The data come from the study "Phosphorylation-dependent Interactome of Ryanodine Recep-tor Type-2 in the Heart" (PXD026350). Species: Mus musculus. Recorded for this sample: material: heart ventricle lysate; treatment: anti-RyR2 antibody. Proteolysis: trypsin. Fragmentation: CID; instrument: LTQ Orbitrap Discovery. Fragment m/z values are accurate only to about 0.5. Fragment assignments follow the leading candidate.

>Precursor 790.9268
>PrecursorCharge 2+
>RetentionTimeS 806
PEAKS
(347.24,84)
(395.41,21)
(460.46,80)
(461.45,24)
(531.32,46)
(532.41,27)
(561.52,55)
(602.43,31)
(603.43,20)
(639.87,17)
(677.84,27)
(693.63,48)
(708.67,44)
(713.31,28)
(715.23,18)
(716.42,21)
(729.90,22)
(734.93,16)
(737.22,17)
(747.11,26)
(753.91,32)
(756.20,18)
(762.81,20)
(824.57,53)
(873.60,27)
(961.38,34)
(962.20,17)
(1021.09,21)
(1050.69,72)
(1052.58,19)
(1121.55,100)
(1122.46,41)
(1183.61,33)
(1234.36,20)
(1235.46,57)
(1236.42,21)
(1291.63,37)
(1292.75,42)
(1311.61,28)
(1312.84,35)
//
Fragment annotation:
ion	m/z
y3 +GDR	347.24
y4 +I	460.46
y5 +A	531.32
y6 +A	602.43
y9 +ASI	873.60
y11 +YF	1183.61
y12 +Q	1311.61
y13²⁺ +I	713.31
b4	561.52
b5 +F	708.67
b9	1050.69
b10 +A	1121.55
b12 +IG	1291.63
y4 isotope	461.45
b10 isotope	1122.46
Suggested sequence: [Carbamidomethyl]-VIQYFASIAAIGDR, probability 0.90
PTMs: carbamidomethylation on the N-terminus; Calculated mass: 1579.8358 Da; Share of listed intensity explained: 52%; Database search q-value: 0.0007; Protein's organism: Mus musculus; Neutral mass: 1579.839 Da; Order not shown by the fragments: A6-I8, D13-R14